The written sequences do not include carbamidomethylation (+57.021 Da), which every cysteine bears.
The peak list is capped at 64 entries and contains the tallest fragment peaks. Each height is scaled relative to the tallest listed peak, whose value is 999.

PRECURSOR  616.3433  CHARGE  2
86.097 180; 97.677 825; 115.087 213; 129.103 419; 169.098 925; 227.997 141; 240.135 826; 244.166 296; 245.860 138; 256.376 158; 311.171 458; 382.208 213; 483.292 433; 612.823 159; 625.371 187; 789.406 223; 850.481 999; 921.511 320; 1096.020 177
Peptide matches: {"AAPAAPQAAPAAPK": 0.90}
Modifications: none
Elemental formula: C55H90N16O16
Intensity explained: 73%
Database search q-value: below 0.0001
Protein: 3-hydroxyacyl-CoA dehydrogenase C-terminal domain-containing protein (LtaPh_3504161, A0A640KU42)
Measured neutral mass: 1230.672 Da
Annotation: 115.087 a2; 129.103 y1-18; 169.098 int. AP; 240.135 b3; 244.166 y2; 311.171 b4; 382.208 b5; 483.292 y5; 625.371 y7; 850.481 y9; 921.511 y10

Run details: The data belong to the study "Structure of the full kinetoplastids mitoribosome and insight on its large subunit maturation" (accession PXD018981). Species in the dataset: Leishmania tarentolae and Trypanosoma cruzi cruzi. The digest was prepared with trypsin. Instrument and fragmentation method: Q Exactive, HCD.